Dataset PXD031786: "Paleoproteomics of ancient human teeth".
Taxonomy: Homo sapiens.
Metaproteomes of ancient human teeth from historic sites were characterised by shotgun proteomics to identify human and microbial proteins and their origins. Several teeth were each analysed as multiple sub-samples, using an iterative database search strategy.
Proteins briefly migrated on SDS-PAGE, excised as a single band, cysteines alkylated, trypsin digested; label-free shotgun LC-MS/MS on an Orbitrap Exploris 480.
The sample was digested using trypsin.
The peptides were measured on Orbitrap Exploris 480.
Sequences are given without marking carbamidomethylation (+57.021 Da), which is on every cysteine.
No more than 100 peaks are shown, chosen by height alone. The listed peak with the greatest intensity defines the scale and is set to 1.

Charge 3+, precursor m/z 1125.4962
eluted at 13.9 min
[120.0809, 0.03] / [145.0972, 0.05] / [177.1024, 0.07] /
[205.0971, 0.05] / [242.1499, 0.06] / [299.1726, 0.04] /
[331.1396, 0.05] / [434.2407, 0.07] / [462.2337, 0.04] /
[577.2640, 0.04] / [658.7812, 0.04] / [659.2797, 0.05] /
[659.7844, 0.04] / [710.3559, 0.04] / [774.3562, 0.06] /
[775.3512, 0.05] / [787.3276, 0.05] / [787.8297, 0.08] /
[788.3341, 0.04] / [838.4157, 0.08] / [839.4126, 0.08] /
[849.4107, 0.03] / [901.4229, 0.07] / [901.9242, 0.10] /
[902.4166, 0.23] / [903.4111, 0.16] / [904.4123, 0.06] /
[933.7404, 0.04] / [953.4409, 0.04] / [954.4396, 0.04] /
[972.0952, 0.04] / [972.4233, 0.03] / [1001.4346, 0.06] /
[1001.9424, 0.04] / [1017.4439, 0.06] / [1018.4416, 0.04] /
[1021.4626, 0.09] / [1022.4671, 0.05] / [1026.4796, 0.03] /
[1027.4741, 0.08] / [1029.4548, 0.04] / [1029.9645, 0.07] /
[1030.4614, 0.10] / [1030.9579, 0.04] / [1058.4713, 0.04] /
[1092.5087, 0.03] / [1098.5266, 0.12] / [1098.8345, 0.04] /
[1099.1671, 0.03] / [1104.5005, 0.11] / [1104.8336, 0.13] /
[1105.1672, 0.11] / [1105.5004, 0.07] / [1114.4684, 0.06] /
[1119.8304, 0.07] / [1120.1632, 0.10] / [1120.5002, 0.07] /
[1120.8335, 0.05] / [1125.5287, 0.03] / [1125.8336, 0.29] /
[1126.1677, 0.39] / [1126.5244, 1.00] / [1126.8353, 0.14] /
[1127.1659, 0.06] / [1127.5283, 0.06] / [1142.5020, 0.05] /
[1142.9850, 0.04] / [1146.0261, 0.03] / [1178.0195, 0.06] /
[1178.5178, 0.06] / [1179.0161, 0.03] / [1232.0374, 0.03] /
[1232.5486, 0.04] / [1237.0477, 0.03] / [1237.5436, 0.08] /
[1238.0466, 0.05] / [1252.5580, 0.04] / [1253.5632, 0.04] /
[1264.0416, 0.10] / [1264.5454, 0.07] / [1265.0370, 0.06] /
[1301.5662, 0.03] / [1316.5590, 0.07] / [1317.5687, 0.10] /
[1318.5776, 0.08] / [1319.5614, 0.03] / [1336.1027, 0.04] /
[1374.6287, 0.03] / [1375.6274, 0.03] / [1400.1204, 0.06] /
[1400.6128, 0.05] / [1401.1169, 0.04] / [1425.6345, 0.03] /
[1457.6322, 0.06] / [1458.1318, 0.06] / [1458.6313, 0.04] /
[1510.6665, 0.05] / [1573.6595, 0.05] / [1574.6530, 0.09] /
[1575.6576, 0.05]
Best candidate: GFSGLDGAKGDAGPAGPKGEPGS[Phospho]PGEN[Deamidated]GAPGQM[Oxidation]GPR
How sure: 40%
Peak labels: 1001.4346: y10, 205.0971: b2, 462.2337: b5, 577.2640: b6, 331.1396: b4-H2O, 953.4409: b22-H2O^2, 1114.4684: b25-NH3^2, 177.1024: a2, 434.2407: a5, 1119.8304: p-NH3^3, 120.0809: immonium F, 1120.1632: p-NH3^3 M+1, 1120.5002: p-NH3^3 M+2, 1120.8335: p-NH3^3 M+3